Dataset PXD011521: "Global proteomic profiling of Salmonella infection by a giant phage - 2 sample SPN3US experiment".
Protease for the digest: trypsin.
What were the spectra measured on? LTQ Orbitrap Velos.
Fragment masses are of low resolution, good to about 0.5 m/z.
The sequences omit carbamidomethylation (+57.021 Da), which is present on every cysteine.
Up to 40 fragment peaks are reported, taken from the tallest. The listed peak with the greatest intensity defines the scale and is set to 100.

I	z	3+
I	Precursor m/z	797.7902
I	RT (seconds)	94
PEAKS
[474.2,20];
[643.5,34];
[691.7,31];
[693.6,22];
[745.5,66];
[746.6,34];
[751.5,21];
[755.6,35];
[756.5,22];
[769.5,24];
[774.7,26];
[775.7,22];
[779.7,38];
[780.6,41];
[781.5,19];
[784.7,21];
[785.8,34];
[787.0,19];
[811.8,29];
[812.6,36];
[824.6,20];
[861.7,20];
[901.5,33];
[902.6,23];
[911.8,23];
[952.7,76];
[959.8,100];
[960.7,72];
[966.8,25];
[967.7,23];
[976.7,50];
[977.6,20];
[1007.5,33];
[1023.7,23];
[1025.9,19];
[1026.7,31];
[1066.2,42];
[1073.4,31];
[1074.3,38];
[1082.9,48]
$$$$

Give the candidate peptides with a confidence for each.
VQLVETVIKPALAQGVWVIGDR (0.99)

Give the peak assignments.
745.5 = y6, 976.7 = y18^2, 1082.9 = y20^2, 755.6 = y14^2, 746.6 = y6+i, 901.5 = y8, 691.7 = y13^2, 774.7 = b15^2, 966.8 = b18^2, 769.5 = b7, 902.6 = y8+i, 751.5 = b7-H2O, 861.7 = y16^2

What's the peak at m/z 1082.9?
At m/z 1082.9: y20^2, corresponding to the last 20 residues (LVETVIKPALAQGVWVIGDR), charge 2+.

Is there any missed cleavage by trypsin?
None present.